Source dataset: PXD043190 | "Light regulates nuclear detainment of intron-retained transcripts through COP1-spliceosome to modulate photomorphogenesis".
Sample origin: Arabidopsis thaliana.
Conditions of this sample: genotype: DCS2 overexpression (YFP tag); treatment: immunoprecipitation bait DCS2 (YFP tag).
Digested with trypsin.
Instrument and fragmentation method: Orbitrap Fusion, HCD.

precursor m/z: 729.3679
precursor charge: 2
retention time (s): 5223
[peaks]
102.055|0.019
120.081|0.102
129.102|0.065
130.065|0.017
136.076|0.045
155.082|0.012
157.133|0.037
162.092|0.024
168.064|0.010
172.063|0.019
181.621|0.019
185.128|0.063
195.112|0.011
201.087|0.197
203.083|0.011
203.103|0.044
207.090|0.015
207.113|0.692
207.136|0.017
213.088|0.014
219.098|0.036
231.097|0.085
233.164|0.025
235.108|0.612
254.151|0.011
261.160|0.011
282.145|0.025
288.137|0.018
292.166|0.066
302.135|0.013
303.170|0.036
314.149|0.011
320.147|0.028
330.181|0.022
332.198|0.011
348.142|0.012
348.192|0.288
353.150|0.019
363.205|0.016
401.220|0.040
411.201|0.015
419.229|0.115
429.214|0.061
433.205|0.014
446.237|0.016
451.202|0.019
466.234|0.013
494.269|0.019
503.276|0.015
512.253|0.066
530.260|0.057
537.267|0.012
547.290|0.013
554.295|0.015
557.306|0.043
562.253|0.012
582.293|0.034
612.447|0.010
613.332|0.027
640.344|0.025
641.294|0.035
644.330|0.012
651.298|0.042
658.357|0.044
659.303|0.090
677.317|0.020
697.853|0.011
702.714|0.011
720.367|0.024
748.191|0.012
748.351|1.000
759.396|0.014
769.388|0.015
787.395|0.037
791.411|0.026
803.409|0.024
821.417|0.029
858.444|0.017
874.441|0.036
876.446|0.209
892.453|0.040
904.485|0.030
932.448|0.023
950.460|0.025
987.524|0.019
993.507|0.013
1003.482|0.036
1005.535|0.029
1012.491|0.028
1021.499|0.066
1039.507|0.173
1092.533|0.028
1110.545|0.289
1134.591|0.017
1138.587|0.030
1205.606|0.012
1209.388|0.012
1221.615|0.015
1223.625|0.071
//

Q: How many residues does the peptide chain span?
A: The peptide has 13 residues.

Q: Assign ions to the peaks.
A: immonium E at 102.055, immonium F at 120.081, immonium Y at 136.076, internal IA-CO at 157.133, internal IA at 185.128, internal PP at 195.112, y2-H2O at 201.087, internal TE-CO at 203.103, a2 at 207.113, internal TE-H2O at 213.088, y2 at 219.098, internal TE at 231.097, internal FI-CO at 233.164, b2 at 235.108, internal FI at 261.160, internal PPS at 282.145, internal YK at 292.166, y3-H2O at 302.135, y3 at 320.147, b3-H2O at 330.181, internal FIA at 332.198, b3 at 348.192, internal AYK at 363.205, b4-H2O at 401.220, b4 at 419.229, internal PPSF at 429.214, internal PSFT at 433.205, internal PPSFT at 530.260, a5 at 554.295, internal PSFTE at 562.253, b5 at 582.293, y6 at 651.298, internal PPSFTE at 659.303, parent-H2O(2+) at 720.367, y7 at 748.351, y8 at 876.446, b8 at 904.485, y9-H2O at 1021.499, y9 at 1039.507, y10-H2O at 1092.533, y10 at 1110.545, b10 at 1138.587, y11 at 1223.625

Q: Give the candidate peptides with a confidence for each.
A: SFIAYKPPSFTEA
Certainty: 99%
Also possible: none

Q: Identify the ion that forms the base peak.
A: m/z 748.351, ion y7, the last 7 residues (PPSFTEA), charge 1+.

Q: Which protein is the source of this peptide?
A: Ribulose bisphosphate carboxylase small subunit 2B, chloroplastic (RBCS-2B, P10797), residues 169 to 181; the same sequence is also encoded elsewhere (other genes: 3).

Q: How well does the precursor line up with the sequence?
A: m/z (calc) = 729.3692; error = -1.8 ppm.